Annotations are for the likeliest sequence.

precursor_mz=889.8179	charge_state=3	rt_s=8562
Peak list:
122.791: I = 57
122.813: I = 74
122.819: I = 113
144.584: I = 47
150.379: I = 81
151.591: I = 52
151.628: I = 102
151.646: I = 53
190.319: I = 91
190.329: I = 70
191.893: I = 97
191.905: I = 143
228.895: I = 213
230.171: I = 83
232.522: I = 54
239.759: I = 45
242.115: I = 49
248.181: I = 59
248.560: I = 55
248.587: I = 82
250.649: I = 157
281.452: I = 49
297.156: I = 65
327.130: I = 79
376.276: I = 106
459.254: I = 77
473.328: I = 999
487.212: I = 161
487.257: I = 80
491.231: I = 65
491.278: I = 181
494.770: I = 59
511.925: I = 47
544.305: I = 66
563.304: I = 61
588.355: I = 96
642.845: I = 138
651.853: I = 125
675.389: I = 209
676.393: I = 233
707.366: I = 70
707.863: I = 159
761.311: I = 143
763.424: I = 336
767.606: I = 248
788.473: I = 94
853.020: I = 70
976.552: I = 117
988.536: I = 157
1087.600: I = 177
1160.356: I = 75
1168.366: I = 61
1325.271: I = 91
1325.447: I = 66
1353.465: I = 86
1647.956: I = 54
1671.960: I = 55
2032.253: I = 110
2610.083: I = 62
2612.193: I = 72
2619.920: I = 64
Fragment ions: 230.171 [intact tag], 242.115 [internal-SPG], 376.276 [y1], 473.328 [y2], 563.304 [b3], 588.355 [y3], 675.389 [y4], 676.393 [b4], 763.424 [b5], 788.473 [y5], 976.552 [y7], 988.536 [b8], 1087.600 [b9]
Putative peptide: [TMT6plex]-TTMISPGAVNTELFSTISDPK[TMT6plex]
Confidence in the match: very strong, 99%
Mods: a TMT 6/10/11-plex tag on the N-terminus and a TMT 6/10/11-plex tag on K21
Molecular formula: C112[13C]8H197N25[15N]2O38S
Mass error: +2.8 ppm
Explained intensity: 39%
Backbone bonds with an ion: 11 of 20
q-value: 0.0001
Precursor neutral mass: 2666.432 Da
Residues whose order the peaks leave open: T1-M3, P6-A8, N10-F14, S15-T16

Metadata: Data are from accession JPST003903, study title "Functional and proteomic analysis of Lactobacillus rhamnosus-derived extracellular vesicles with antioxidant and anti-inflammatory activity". Taxonomy: Lacticaseibacillus rhamnosus. Recorded for this sample: strain: BS-Pro-8 (KCTC 15876BP); material: bacterial vesicles (extracellular vesicles and cell-derived vesicles, pooled); method: TMT 6-plex, nano-LC C18, Orbitrap Exploris 480; tmt channels: extracellular vesicles and cell-derived vesicles. Digestion protease: trypsin. Ion dissociation was performed by HCD.